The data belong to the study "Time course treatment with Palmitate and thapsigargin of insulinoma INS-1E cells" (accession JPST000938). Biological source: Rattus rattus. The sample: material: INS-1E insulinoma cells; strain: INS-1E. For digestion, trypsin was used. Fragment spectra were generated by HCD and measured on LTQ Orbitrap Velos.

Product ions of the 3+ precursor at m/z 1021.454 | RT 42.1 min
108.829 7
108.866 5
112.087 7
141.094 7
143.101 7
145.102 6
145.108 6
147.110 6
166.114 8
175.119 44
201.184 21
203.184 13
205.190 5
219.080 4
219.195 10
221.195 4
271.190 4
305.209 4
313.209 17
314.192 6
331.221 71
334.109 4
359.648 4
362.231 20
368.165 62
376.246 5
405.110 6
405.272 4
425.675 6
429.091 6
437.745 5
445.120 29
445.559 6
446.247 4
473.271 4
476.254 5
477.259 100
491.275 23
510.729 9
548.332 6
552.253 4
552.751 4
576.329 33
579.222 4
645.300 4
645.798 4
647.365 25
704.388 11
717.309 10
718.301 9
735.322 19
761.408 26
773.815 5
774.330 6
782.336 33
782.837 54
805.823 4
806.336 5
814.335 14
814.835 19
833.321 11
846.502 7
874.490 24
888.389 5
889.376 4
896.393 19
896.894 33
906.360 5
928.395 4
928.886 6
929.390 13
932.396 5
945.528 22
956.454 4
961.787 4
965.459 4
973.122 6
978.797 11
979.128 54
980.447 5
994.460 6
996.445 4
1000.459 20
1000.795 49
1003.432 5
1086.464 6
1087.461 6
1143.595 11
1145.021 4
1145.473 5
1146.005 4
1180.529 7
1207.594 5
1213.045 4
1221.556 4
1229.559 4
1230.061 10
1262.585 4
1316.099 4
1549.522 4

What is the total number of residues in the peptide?
Peptide length = 25 residues.

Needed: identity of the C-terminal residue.
That is arginine (R).

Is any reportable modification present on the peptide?
Yes. Reportable: an iTRAQ 8-plex tag on the N-terminus, oxidation on M9, carbamidomethylation on C14, oxidation on M17 and carbamidomethylation on C21.

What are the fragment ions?
b2 = 477.259 | y2 = 331.221 | y5^2+ = 368.165 | y13-CH4SO^2+ 13C = 782.837 | y1 = 175.119 | b3 = 576.329 | y15-CH4SO^2+ 13C = 896.894 | y13-CH4SO^2+ = 782.336 | b6 = 761.408 | b4 = 647.365 | b7 = 874.490 | b8 = 945.528 | b1 = 362.231 | y15-CH4SO^2+ = 896.393 | y13^2+ 13C = 814.835 | y5 = 735.322 | y2-H2O = 313.209 | y13^2+ = 814.335 | y15^2+ 13C2 = 929.390 | b5 = 704.388 | b10-CH4SO = 1143.595 | y6-NH3 = 833.321 | y5-H2O = 717.309 | y5-NH3 = 718.301 | y8^2+ = 510.729 | y2^2+ = 166.114 | a7 = 846.502 | Imm-R-NH3 = 112.087 | y15^2+ 13C = 928.886 | y2-NH3 = 314.192 | y6^2+ = 425.675 | a3 = 548.332 | int. DC[Carbamidomethyl]E = 405.110 | y13-NH3^2+ 13C = 806.336 | y7-NH3 = 932.396 | y8-NH3 = 1003.432 | b10 = 1207.594 | y3 = 446.247 | y15^2+ = 928.395 | int. AM[Oxidation]D = 334.109 | y13-NH3^2+ = 805.823 | int. AM[Oxidation] = 219.080 | whole tag = 305.209 | y5-NH3^2+ = 359.648

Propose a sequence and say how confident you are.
{"[iTRAQ8plex]-GDVAGGLAM[Oxidation]DIDNC[Carbamidomethyl]SVM[Oxidation]AVDC[Carbamidomethyl]EDRR": "confident"}

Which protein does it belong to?
Adaptor protein, phosphotyrosine interacting with PH domain and leucine zipper 1 (Appl1, A0ABK0M7T7, Rattus norvegicus), residues 315 to 339.

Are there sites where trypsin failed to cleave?
1, on the C-terminal side of R24.

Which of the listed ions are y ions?
y1, y2, y3, y5, y6, y8, y13 and y15.

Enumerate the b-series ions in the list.
b1, b2, b3, b4, b5, b6, b7, b8 and b10.